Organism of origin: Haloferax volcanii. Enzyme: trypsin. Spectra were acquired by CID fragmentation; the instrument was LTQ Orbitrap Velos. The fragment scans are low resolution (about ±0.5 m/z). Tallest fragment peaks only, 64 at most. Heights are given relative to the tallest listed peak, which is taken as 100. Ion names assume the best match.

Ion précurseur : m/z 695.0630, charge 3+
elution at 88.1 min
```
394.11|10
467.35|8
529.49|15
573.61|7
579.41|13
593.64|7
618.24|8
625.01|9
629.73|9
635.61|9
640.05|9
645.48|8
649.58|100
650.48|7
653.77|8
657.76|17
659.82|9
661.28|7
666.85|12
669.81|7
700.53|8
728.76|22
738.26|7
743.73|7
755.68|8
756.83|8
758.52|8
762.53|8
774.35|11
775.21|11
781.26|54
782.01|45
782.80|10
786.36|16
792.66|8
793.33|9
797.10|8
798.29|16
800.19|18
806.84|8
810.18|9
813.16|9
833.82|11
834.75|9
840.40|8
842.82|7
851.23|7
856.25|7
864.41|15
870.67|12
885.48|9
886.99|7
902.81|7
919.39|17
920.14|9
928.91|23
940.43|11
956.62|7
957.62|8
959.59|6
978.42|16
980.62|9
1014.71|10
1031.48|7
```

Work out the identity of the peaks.
529.49 -> y4 | 635.61 -> y11++ | 649.58 -> b12++ | 743.73 -> y13++ | 800.19 -> y14++ | 864.41 -> y15++ | 885.48 -> b8 | 928.91 -> y16++ | 956.62 -> b9 | 978.42 -> y17++ | 1014.71 -> y8

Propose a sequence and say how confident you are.
KVEQLSEAALLDEKLQLR [secure]

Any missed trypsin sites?
2 (after K1 and K14).

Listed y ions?
y4, y8, y11, y13, y14, y15, y16 and y17.

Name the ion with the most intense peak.
At m/z 649.58 the ion is b12++, which denotes the first 12 residues (KVEQLSEAALLD), charge 2+.

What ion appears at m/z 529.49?
The ion y4 accounts for m/z 529.49: the last 4 residues (LQLR), charge 1+.